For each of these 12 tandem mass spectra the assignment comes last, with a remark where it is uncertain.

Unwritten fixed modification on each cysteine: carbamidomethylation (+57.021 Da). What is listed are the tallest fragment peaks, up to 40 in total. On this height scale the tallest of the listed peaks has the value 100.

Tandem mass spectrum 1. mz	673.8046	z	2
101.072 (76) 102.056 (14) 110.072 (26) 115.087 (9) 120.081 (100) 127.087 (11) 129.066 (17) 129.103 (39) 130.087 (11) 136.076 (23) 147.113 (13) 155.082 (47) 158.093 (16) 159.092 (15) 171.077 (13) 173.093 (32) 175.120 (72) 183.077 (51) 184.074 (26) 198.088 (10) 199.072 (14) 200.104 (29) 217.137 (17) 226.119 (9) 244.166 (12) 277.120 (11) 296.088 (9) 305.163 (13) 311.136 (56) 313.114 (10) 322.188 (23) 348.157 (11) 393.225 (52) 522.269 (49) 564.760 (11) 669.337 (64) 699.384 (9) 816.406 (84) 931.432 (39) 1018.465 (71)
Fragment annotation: 175.120 -> y1 +R; 322.188 -> y2 +F; 393.225 -> y3 +A; 522.269 -> y4 +E; 669.337 -> y5 +F; 816.406 -> y6 +F; 931.432 -> y7 +D; 1018.465 -> y8 +S; 158.093 -> y1-NH3; 305.163 -> y2-NH3; 564.760 -> y9-H2O++; 183.077 -> b2-H2O; 311.136 -> b3-H2O; 102.056 -> a1; 173.093 -> a2; 200.104 -> int(AQ); 277.120 -> int(FE); 348.157 -> int(FEA); 101.072 -> imm. Q; 120.081 -> imm. F
Top candidate: EAQSDFFEAFR
Confidence: 0.99
Runners-up: none close

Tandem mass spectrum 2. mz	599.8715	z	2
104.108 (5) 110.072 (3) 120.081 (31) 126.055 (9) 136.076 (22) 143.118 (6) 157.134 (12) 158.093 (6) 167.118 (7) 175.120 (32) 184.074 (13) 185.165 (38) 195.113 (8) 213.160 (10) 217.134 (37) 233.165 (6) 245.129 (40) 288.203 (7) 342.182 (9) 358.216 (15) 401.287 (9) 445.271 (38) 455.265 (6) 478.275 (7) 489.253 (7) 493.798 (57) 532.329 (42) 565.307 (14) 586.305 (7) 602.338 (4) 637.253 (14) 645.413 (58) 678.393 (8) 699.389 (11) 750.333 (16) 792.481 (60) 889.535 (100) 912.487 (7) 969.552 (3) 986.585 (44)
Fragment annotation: 175.120 -> y1 +R; 288.203 -> y2 +L; 401.287 -> y3 +I; 532.329 -> y4 +M; 645.413 -> y5 +I; 792.481 -> y6 +F; 889.535 -> y7 +P; 445.271 -> y7++; 986.585 -> y8 +P; 493.798 -> y8++; 213.160 -> b2 +VI; 158.093 -> y1-NH3; 969.552 -> y8-NH3; 185.165 -> a2; 167.118 -> int(PP-CO); 195.113 -> int(PP); 217.134 -> int(PF-CO); 245.129 -> int(PF); 342.182 -> int(PPF); 358.216 -> int(PFI); 455.265 -> int(IPPF); 489.253 -> int(PFIM); 586.305 -> int(PPFIM); 602.338 -> int(PFIMI); 699.389 -> int(PPFIMI); 120.081 -> imm. F
Top candidate: VIPPFIMILR
Confidence: 0.99
Runners-up: none close

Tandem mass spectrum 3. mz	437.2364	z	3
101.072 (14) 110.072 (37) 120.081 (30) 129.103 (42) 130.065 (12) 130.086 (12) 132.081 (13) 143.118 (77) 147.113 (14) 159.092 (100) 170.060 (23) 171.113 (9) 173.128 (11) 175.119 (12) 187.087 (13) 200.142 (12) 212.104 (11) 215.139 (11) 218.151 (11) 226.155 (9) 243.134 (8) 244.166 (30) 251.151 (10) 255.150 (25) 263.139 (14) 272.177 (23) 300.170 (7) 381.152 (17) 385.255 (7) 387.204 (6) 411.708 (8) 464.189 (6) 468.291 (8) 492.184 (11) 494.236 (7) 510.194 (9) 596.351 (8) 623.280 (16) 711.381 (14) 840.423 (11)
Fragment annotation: 147.113 -> y1 +K; 218.151 -> y2 +A; 468.291 -> y4 +HI; 596.351 -> y6 +GA; 711.381 -> y7 +D; 840.423 -> y8 +E; 171.113 -> b2 +GL; 129.103 -> y1-H2O; 130.086 -> y1-NH3; 411.708 -> y8-H2O++; 143.118 -> a2; 215.139 -> int(LE-CO); 243.134 -> int(LE); 251.151 -> int(HI); 272.177 -> int(LW-CO); 300.170 -> int(LW); 381.152 -> int(DGAH); 110.072 -> imm. H; 159.092 -> imm. W
Top candidate: GLWLEDGAHIAK
Confidence: 0.99
Runners-up: none close

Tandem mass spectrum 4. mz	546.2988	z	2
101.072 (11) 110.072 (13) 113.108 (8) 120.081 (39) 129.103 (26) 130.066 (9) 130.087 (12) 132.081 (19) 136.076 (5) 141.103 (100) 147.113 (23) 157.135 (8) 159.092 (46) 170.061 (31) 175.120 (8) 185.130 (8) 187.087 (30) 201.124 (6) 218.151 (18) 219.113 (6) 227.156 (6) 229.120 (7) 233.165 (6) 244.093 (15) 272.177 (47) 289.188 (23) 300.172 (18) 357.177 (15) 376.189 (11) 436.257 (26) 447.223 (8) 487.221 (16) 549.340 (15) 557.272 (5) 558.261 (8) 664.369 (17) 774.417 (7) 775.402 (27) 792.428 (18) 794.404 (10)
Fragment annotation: 147.113 -> y1 +K; 218.151 -> y2 +A; 289.188 -> y3 +A; 436.257 -> y4 +F; 549.340 -> y5 +I; 664.369 -> y6 +D; 792.428 -> y7 +Q; 300.172 -> b2 +LW; 129.103 -> y1-H2O; 130.087 -> y1-NH3; 201.124 -> y2-NH3; 774.417 -> y7-H2O; 775.402 -> y7-NH3; 272.177 -> a2; 219.113 -> int(FA); 229.120 -> int(DI); 244.093 -> int(QD); 357.177 -> int(QDI); 376.189 -> int(DIF); 447.223 -> int(DIFA); 101.072 -> imm. Q; 120.081 -> imm. F; 159.092 -> imm. W
Top candidate: LWQDIFAAK
Confidence: 0.99
Runners-up: none close

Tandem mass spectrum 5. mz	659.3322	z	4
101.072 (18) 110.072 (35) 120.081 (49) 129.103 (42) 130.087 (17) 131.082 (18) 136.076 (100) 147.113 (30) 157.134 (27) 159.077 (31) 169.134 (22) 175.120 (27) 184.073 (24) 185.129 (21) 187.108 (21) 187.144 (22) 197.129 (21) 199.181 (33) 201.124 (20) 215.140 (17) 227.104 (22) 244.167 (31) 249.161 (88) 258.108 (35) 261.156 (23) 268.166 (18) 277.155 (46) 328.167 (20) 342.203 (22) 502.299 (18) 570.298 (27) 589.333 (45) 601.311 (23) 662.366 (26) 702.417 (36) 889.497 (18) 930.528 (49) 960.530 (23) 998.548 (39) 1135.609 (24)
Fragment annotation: 175.120 -> y1 +R; 998.548 -> y8; 1135.609 -> y9 +H; 277.155 -> b2 +LY; 249.161 -> a2; 342.203 -> int(IID); 101.072 -> imm. Q; 110.072 -> imm. H; 120.081 -> imm. F; 136.076 -> imm. Y
Top candidate: LYIIDVSQSVEHDHPHSLEFLR
Confidence: 0.60
Runners-up: none close

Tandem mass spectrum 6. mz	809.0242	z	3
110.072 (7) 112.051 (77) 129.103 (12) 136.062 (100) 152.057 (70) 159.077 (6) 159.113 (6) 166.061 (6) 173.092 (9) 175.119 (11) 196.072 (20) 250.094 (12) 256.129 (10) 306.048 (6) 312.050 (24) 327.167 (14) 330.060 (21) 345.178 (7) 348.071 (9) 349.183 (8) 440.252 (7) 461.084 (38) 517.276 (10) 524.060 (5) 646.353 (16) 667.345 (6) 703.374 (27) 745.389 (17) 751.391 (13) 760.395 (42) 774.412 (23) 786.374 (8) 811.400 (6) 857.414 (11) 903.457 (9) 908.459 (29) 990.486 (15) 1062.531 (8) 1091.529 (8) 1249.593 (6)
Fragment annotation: 175.119 -> y1 +R; 349.183 -> y3 +SS; 646.353 -> y6 +PSL; 703.374 -> y7 +G; 774.412 -> y8 +A; 903.457 -> y9 +E; 990.486 -> y10 +S; 1091.529 -> y11 +T; 1249.593 -> y13 +GT; 110.072 -> imm. H
Top candidate: GSS(ph)VKEGHNEAGTTSEAGPSLSSR
Confidence: 0.45
Runners-up: GS(ph)SVKEGHNEAGTTSEAGPSLSSR (0.35); GSSVKEGHNEAGT(ph)TSEAGPSLSSR (0.05)
Positional isomers that this scan does not fully resolve.

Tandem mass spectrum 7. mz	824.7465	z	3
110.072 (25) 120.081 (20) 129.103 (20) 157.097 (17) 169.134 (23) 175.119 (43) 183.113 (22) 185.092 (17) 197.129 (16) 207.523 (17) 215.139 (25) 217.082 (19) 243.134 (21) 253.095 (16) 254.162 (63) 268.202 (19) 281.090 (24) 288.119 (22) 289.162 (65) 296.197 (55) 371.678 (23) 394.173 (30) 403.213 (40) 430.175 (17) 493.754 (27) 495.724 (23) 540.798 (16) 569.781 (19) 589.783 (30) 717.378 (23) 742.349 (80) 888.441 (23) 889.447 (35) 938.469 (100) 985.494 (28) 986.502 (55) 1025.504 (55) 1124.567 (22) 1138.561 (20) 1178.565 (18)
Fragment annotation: 175.119 -> y1 +R; 289.162 -> y2 +N; 742.349 -> y7; 371.678 -> y7++; 938.469 -> y9 +PV; 1025.504 -> y10 +S; 1124.567 -> y11 +V; 254.162 -> b2 +RP; 1178.565 -> b11; 589.783 -> b11++; 986.502 -> b20++; 495.724 -> b9-H2O++; 540.798 -> b11-H3PO4++; 129.103 -> int(GV-CO); 157.097 -> int(GV); 169.134 -> int(PV-CO); 185.092 -> int(PS); 197.129 -> int(PV); 215.139 -> int(TL)
Top candidate: RPSQAS(ph)STLLGVAVSPVPSGPDNR
Confidence: 0.25
Runners-up: RPSQASS(ph)TLLGVAVSPVPSGPDNR (0.25); RPS(ph)QASSTLLGVAVSPVPSGPDNR (0.25); RPSQASST(ph)LLGVAVSPVPSGPDNR (0.20)
Positional isomers that this scan does not fully resolve.

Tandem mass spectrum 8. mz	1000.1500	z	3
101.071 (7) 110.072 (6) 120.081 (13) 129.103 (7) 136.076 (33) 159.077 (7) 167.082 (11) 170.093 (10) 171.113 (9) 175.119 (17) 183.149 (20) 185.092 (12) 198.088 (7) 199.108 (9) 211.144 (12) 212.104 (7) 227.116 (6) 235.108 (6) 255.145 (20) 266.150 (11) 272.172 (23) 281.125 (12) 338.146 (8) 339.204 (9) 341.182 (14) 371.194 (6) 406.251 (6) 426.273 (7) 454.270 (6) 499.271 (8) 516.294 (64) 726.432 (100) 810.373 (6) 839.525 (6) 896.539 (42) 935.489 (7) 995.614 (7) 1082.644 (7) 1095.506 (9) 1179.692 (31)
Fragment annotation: 175.119 -> y1 +R; 272.172 -> y2 +P; 516.294 -> y4 +PF; 726.432 -> y6 +PI; 839.525 -> y7 +I; 896.539 -> y8 +G; 995.614 -> y9 +V; 1082.644 -> y10 +S; 1179.692 -> y11 +P; 199.108 -> b2 +TP; 371.194 -> b4 +TA; 255.145 -> y2-NH3; 499.271 -> y4-NH3; 171.113 -> a2; 159.077 -> int(TG); 167.082 -> int(PS-H2O); 183.149 -> int(IP-CO); 185.092 -> int(PS); 211.144 -> int(IP); 341.182 -> int(PSVG); 454.270 -> int(PSVGI); 101.071 -> imm. Q; 120.081 -> imm. F; 136.076 -> imm. Y
Top candidate: TPTAS(ph)TQNMTGYLGTSQPSVGIPIPFPR
Confidence: 0.25
Runners-up: TPTASTQNMTGYLGTS(ph)QPSVGIPIPFPR (0.25); TPTAST(ph)QNMTGYLGTSQPSVGIPIPFPR (0.10); TPTASTQNMTGYLGT(ph)SQPSVGIPIPFPR (0.10)
Positional isomers that this scan does not fully resolve.

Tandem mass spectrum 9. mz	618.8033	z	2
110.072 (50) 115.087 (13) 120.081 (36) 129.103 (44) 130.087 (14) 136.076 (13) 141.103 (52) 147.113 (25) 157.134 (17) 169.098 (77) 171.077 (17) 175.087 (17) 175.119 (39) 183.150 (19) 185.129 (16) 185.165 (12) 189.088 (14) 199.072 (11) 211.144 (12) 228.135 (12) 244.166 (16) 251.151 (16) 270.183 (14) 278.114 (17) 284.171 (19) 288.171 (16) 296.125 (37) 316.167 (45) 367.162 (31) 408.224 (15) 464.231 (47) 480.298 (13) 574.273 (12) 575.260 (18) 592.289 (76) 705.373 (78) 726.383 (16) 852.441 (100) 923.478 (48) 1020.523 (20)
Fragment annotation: 175.119 -> y1 +R; 464.231 -> y4 +GTM; 592.289 -> y5 +Q; 705.373 -> y6 +I; 852.441 -> y7 +F; 923.478 -> y8 +A; 1020.523 -> y9 +P; 574.273 -> y5-H2O; 575.260 -> y5-NH3; 199.072 -> b2-H2O; 296.125 -> b3-H2O; 367.162 -> b4-H2O; 189.088 -> a2; 141.103 -> int(PA-CO); 169.098 -> int(PA); 316.167 -> int(PAF); 120.081 -> imm. F
Top candidate: ESPAFIQGTMR
Confidence: 0.99
Runners-up: none close

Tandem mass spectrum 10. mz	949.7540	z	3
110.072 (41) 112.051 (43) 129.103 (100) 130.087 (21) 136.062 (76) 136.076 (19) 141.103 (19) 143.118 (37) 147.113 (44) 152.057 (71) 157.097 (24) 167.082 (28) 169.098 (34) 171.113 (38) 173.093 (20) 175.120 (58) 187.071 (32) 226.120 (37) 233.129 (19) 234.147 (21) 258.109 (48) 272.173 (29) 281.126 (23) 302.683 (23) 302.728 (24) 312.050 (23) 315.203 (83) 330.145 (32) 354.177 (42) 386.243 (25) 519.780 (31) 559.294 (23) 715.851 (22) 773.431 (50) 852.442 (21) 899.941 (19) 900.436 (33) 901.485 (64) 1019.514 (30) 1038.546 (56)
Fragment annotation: 175.120 -> y1 +R; 559.294 -> y4 +QQQ; 773.431 -> y6 +TL; 901.485 -> y7 +Q; 1038.546 -> y8 +H; 519.780 -> y8++; 171.113 -> b2 +LG; 1019.514 -> y18-H3PO4++; 354.177 -> b4-H3PO4; 900.436 -> b9-H3PO4; 143.118 -> a2; 110.072 -> imm. H; 136.076 -> imm. Y
Top candidate: LGNS(ph)PYASQNQS(ph)TTSIHQTLQQQR
Confidence: 0.25
Runners-up: LGNS(ph)PYAS(ph)QNQSTTSIHQTLQQQR (0.25); LGNS(ph)PYASQNQST(ph)TSIHQTLQQQR (0.15); LGNS(ph)PYASQNQSTT(ph)SIHQTLQQQR (0.10)
Positional isomers that this scan does not fully resolve.

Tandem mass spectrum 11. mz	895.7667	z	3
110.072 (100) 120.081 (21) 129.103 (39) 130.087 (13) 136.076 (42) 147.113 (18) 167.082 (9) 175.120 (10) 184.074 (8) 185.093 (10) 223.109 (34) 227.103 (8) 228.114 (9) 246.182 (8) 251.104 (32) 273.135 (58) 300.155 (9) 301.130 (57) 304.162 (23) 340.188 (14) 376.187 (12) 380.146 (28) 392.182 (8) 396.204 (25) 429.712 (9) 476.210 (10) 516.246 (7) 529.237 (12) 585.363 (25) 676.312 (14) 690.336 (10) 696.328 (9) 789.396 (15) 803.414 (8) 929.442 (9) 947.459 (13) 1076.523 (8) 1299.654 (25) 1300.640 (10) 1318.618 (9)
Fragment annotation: 147.113 -> y1 +K; 246.182 -> y2 +V; 585.363 -> y5 +PEL; 1076.523 -> y9; 1318.618 -> y11 +NQ; 301.130 -> b2 +HY; 529.237 -> b4 +LD; 676.312 -> b5 +F; 789.396 -> b6 +L; 947.459 -> b8 +SA; 129.103 -> y1-H2O; 130.087 -> y1-NH3; 1300.640 -> y11-H2O; 396.204 -> b3-H2O; 429.712 -> b7-H2O++; 929.442 -> b8-H2O; 273.135 -> a2; 223.109 -> int(YS-CO); 227.103 -> int(PE); 251.104 -> int(YS); 340.188 -> int(PEL); 376.187 -> int(LDF); 392.182 -> int(YLD); 110.072 -> imm. H; 120.081 -> imm. F; 136.076 -> imm. Y
Top candidate: HYLDFLSAYSAVNQGHCHPELVK
Confidence: 0.90
Runners-up: none close

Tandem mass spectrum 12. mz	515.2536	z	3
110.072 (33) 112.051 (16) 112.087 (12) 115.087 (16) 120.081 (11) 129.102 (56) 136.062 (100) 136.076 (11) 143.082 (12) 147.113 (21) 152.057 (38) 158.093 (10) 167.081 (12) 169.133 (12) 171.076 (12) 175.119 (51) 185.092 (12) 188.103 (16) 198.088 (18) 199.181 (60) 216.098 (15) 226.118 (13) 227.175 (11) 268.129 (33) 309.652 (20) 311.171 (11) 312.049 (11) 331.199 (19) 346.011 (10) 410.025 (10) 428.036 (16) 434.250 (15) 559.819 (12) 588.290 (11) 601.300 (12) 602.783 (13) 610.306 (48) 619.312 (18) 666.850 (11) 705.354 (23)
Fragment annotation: 175.119 -> y1 +R; 705.354 -> y7; 227.175 -> b2 +LL; 158.093 -> y1-NH3; 610.306 -> y12-H3PO4++; 666.850 -> y13-H3PO4++; 199.181 -> a2; 112.087 -> imm. R-NH3
Top candidate: LLTSTRS(ph)PSSATSR
Confidence: 0.40
Runners-up: LLT(ph)STRSPSSATSR (0.25); LLTS(ph)TRSPSSATSR (0.20); LLTST(ph)RSPSSATSR (0.05)
Positional isomers that this scan does not fully resolve.

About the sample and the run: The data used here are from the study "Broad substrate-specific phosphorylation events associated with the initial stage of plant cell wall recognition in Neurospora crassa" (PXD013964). The sample derives from Neurospora crassa. Proteolytic enzyme: trypsin. The instrument was Q Exactive.